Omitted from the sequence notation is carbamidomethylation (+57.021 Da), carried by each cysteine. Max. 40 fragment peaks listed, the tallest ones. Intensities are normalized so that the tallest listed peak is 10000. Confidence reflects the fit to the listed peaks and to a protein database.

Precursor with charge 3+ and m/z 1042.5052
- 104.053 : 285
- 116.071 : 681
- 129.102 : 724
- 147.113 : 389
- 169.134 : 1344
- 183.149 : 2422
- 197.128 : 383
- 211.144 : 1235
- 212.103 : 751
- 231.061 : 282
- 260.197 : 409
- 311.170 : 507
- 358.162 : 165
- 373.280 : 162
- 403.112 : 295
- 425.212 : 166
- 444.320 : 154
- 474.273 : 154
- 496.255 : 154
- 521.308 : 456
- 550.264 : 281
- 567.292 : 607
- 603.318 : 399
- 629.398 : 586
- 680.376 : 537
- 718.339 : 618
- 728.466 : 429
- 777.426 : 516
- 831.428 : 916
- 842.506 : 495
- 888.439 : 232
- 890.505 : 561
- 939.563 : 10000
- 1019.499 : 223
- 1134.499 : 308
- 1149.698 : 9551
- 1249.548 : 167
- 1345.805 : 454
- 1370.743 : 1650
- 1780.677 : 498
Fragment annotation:
- 104.053: imm(M)
- 129.102: y1-H2O
- 147.113: y1
- 169.134: internal-PV-CO
- 183.149: internal-PL-CO
- 197.128: internal-PV
- 211.144: internal-PL
- 212.103: internal-PN
- 231.061: internal-DD
- 260.197: y2
- 311.170: internal-PNV
- 358.162: internal-LED
- 373.280: y3
- 403.112: internal-GDDD
- 425.212: internal-PNVN
- 444.320: y4
- 474.273: b4
- 521.308: internal-PLPNV
- 567.292: internal-PNVNAA
- 603.318: b5
- 629.398: y6
- 718.339: b6
- 728.466: y7
- 831.428: b7
- 842.506: y8
- 888.439: b8
- 939.563: y9
- 1019.499: b9
- 1134.499: b10
- 1149.698: y11
- 1249.548: b11
- 1345.805: y13
- 1780.677: b16
Top hit: KTMLEDLGMDDEGDDDPVPLPNVNAAILK
ID confidence: 99%
Modified residues: none
Chemical formula: C133H217N33O49S2
Theoretical neutral mass: 3124.4944 Da
Intensity explained: 89%
Backbone bonds with an ion: 18 of 28
From protein: S-phase kinase-associated protein 1 (SKP1, P63208)
Residues: 28-56
Measured neutral mass: 3124.494 Da

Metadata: The sample is from Homo sapiens. Experimental condition: strain: MCF7; material: whole cell lysate; extract: affinity pull-down on immobilised UNC0965 (biotinylated UNC0638). The protein sample was treated with trypsin for digestion. The mass spectrometer was Q Exactive. Where isotope peaks gave a fragment's charge, it was converted to its singly charged m/z.